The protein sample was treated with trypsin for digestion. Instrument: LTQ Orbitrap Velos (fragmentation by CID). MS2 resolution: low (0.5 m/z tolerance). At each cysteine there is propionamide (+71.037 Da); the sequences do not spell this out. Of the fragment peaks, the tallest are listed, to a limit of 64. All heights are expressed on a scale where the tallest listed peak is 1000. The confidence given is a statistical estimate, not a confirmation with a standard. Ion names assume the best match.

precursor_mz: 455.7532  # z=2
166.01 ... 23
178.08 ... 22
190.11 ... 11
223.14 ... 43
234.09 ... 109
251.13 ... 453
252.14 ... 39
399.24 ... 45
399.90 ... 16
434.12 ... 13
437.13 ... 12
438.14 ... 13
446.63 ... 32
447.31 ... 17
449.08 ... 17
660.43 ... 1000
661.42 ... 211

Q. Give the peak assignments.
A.
mz,ion
223.14,a2
234.09,y2
251.13,b2
399.24,y7²⁺
446.63,p-H2O²⁺
660.43,y6
661.42,y6 M+1

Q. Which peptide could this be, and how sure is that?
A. LHPEVTSK 98%

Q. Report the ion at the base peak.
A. That's y6 at m/z 660.43, in other words the last 6 residues (PEVTSK), charge 1+.

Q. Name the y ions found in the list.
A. y2, y6 and y7.